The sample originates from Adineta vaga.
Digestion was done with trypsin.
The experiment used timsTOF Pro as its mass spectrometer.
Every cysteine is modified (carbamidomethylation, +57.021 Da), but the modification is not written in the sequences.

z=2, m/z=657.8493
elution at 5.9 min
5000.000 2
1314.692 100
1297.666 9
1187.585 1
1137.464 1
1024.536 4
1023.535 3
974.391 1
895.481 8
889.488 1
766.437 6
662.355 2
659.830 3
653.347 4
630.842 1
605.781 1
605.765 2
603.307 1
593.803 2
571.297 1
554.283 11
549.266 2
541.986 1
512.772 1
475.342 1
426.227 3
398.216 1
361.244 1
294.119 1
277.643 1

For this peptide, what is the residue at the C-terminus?
Arginine, written R.

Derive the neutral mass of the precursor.
(m/z − 1.00728) × 2 = 1313.684 Da.

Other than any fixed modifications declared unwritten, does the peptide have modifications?
No, there is none to report.

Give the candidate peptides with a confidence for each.
KYQELVQHNR
Confidence: 99%
Competing matches: n/a

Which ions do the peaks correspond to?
{"426.227": "y3", "549.266": "b4", "554.283": "y4", "593.803": "y9^2", "653.347": "y5", "662.355": "b5", "766.437": "y6", "889.488": "b7", "895.481": "y7", "1023.535": "y8", "1314.692": "precursor"}

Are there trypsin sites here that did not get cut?
Yes: after K1 (1 in all).

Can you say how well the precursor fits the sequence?
The calculated m/z equals 657.8493; accordingly, the error equals 0.0 ppm.

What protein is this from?
IPO4/5-like TPR repeats domain-containing protein (XAT740_LOCUS31644, A0A815HM54, Adineta ricciae), residues 503 to 512; number of other genes with the same peptide: 6.